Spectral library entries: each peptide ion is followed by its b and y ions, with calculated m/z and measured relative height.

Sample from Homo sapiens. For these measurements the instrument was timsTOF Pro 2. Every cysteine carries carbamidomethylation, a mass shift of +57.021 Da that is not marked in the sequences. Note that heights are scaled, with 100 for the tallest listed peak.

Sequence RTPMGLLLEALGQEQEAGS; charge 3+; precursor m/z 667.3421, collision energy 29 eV
363.151 50 y4
385.223 67 b7^2
441.765 83 b8^2
491.210 59 y5
506.286 95 b9^2
541.805 100 b10^2
598.347 90 b11^2
656.355 33 b6
690.887 49 b13^2
748.311 38 y7
755.408 52 b14^2
769.439 58 b7
805.332 74 y8
819.438 46 b15^2
882.523 54 b8
883.959 38 b16^2
918.416 7 y9
989.453 49 y10
1011.566 14 b9
1082.603 40 b10
1252.708 34 b12

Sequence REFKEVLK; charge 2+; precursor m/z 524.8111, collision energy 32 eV
260.197 38 y2
286.151 62 b2
359.265 100 y3
433.219 20 b3
488.308 58 y4
561.314 73 b4
690.357 61 b5
789.425 74 b6
902.509 99 b7

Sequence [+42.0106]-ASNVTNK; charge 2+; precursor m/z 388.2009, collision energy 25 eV
261.156 65 y2
315.130 54 b3
362.203 71 y3
461.272 46 y4
575.315 100 y5
662.347 96 y6

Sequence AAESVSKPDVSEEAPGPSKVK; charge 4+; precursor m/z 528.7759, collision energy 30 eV
356.721 70 y7^2
374.276 41 y3
392.240 66 y8^2
461.308 36 y4
536.269 74 b11^2
558.361 34 y5
614.333 27 y12^2
615.382 56 y6
673.352 51 b7
712.435 100 y7
720.372 61 y14^2
783.472 56 y8
784.420 26 y15^2
920.986 44 y18^2
984.500 29 b10

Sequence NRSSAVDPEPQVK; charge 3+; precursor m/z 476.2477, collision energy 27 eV
246.181 24 y2
271.151 41 b2
349.198 49 y6^2
358.183 18 b3
374.240 22 y3
445.215 32 b4
456.245 46 y8^2
471.293 56 y4
516.253 100 b5
600.335 20 y5
615.321 40 b6
697.388 56 y6
730.348 44 b7
812.415 26 y7
827.401 19 b8

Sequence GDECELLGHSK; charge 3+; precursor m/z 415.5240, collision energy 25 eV
392.222 49 y7^2
428.225 100 y4
472.237 50 y8^2
536.758 66 y9^2
541.309 52 y5
591.172 18 b5
654.393 51 y6
783.436 35 y7

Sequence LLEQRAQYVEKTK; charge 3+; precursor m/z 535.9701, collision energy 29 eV
227.175 15 b2
248.160 13 y2
320.692 1 b5^2
356.218 6 b3
376.255 6 y3
484.277 10 b4
505.298 10 y4
561.817 14 y9^2
604.366 14 y5
625.846 18 y10^2
690.367 100 y11^2
711.415 9 b6
746.910 49 y12^2
767.430 8 y6
839.473 3 b7
966.525 8 y8
1230.648 6 b10

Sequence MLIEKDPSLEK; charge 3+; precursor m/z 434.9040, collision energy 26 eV
276.155 46 y2
408.727 86 y7^2
476.271 58 y4
529.790 66 y9^2
573.324 52 y5
586.332 100 y10^2
615.353 39 b5
688.351 51 y6
730.380 32 b6
816.446 77 y7
914.465 48 b8
945.489 92 y8

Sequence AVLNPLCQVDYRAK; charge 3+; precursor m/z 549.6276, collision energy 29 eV
269.161 16 y4^2
284.197 10 b3
374.251 14 y3
398.240 9 b4
495.293 12 b5
520.253 5 y8^2
537.314 12 y4
576.795 13 y9^2
608.377 18 b6
625.322 100 y10^2
652.341 14 y5
682.343 32 y11^2
738.885 18 y12^2
751.410 9 y6
788.419 15 y13^2
879.468 5 y7
896.466 2 b8
1039.499 29 y8
1110.561 5 b10
1152.583 6 y9
1249.636 5 y10

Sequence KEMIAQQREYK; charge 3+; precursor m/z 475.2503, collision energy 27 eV
310.176 43 y2
351.186 19 b6^2
389.185 16 b3
439.219 6 y3
461.741 49 y7^2
502.269 15 b4
518.283 32 y8^2
557.787 18 b9^2
573.307 3 b5
583.803 77 y9^2
595.320 28 y4
639.319 29 b10^2
648.324 100 y10^2
723.378 30 y5
829.424 45 b7
851.437 20 y6
922.474 34 y7
1035.558 12 y8
1166.599 17 y9